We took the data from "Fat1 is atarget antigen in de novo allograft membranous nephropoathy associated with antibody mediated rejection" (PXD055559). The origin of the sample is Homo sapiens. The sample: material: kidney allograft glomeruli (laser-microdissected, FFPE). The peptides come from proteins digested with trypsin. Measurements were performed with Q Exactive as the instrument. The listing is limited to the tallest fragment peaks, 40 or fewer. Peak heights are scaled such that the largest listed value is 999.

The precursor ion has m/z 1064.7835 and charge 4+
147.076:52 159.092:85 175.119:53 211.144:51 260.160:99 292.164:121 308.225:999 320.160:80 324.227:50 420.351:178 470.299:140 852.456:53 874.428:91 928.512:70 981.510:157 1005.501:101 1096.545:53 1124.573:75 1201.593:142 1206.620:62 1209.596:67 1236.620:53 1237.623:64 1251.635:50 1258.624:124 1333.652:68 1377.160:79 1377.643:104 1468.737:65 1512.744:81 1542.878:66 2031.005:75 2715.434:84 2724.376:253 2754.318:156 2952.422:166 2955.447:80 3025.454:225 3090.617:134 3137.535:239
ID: K[Formyl]YSVWIGGSILASLSTFQQMWISKQEYDESGPSIVHR
Chance of being right: 35%
Fragment annotation:
| m/z | ion |
|---|---|
| 159.092 | immonium W |
| 175.119 | y1 |
| 292.164 | a2 |
| 320.160 | b2 |
| 852.456 | y8 |
| 981.510 | y9 |
| 1096.545 | y10 |
| 1206.620 | b21(2+) |
| 1209.596 | y20(2+) |
| 1333.652 | y22(2+) |
| 1377.160 | y23(2+) |
| 1512.744 | y26(2+) |
| 2031.005 | y17 |
| 3137.535 | y27 |